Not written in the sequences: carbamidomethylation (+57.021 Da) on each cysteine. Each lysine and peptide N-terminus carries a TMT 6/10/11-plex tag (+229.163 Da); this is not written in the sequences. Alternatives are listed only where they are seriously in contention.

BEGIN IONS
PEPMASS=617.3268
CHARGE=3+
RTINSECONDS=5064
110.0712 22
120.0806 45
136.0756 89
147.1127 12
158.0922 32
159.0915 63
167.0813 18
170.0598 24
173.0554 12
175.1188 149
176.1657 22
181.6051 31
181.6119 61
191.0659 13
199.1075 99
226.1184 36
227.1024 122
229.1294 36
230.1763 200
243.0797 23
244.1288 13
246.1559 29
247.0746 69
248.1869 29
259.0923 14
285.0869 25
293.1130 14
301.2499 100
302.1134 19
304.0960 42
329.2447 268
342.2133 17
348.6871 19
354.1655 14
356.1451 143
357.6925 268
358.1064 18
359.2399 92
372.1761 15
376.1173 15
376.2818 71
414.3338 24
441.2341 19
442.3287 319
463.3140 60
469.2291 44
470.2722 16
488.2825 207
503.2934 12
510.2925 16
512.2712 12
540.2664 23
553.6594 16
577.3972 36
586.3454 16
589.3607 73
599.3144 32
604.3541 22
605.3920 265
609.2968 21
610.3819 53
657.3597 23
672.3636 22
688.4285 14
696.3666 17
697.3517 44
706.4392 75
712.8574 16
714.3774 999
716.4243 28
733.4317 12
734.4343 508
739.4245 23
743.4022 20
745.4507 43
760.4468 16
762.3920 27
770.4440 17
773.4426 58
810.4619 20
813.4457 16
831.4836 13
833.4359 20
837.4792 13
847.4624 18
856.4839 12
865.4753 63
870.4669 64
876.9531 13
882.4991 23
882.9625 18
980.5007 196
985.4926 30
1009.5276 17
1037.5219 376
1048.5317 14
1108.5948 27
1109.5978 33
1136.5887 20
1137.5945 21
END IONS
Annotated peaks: 175.1188 (y1 +R), 246.1559 (y2 +A), 359.2399 (y3 +L), 488.2825 (y4 +E), 714.3774 (y6 +PE), 357.6925 (y6^2), 813.4457 (y7 +V), 870.4669 (y8 +G), 985.4926 (y9 +D), 442.3287 (b2 +VL), 605.3920 (b3 +Y), 734.4343 (b4 +E), 865.4753 (b5 +M), 980.5007 (b6 +D), 1037.5219 (b7 +G), 1136.5887 (b8 +V), 158.0922 (y1-NH3), 229.1294 (y2-NH3), 342.2133 (y3-NH3), 470.2722 (y4-H2O), 599.3144 (y5-H2O), 696.3666 (y6-H2O), 697.3517 (y6-NH3), 348.6871 (y6-H2O^2), 716.4243 (b4-H2O), 847.4624 (b5-H2O), 577.3972 (a3), 837.4792 (a5), 1009.5276 (a7), 1108.5948 (a8), 173.0554 (DG internal), 199.1075 (PE-CO internal), 227.1024 (PE internal), 247.0746 (MD internal), 259.0923 (EE internal), 293.1130 (YE internal), 304.0960 (MDG internal), 354.1655 (EEL-H2O internal), 356.1451 (PEE internal), 358.1064 (EMD-H2O internal), 372.1761 (EEL internal), 376.1173 (EMD internal), 469.2291 (PEEL internal), 540.2664 (PEELA internal), 136.0756 (immonium Y), 1109.5978 (a8 13C), 1137.5945 (b8 13C)
Putative IDs:
  VLYEMDGVPEELAR: near certain, 99%
PTMs: only the fixed ones
Chemical formula: C79[13C]4H133N18[15N]O26S
Monoisotopic mass: 1848.9494 Da
Source protein: Large ribosomal subunit protein uL16 (rplP, P0ADY9)
Location: 101-114
Protein's organism: Escherichia coli
Residues the ladder does not order: V1-L2, P9-E10

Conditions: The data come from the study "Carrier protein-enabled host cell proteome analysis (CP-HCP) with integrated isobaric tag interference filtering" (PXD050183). The sample was obtained from Escherichia coli. Experimental condition: strain: DH5-alpha; material: cell lysate digest; medium: LB broth. Protease for the digest: trypsin. MS/MS on Orbitrap Fusion, fragmentation by HCD.